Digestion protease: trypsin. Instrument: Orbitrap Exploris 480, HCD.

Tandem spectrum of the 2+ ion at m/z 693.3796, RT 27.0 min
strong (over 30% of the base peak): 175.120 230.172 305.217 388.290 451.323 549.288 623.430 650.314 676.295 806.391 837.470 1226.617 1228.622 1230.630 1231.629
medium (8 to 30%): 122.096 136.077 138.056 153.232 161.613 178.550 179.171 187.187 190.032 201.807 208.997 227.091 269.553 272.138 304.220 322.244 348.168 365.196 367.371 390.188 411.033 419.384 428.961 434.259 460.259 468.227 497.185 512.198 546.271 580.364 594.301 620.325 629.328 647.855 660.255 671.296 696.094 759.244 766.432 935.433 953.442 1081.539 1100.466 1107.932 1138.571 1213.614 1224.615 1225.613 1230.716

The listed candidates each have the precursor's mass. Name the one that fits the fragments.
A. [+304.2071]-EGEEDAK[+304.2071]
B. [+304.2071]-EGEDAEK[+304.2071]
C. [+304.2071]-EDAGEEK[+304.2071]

[+304.2071]-EDAGEEK[+304.2071], choice C. Per candidate, the matched b and y ions number 5 for A, 7 for B and 9 for C.

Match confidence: 0.90
Peak identities: 305.217 cleaved tag, 434.259 b1, 451.323 y1, 549.288 b2, 580.364 y2, 620.325 b3, 766.432 y4, 806.391 b5, 837.470 y5, 935.433 b6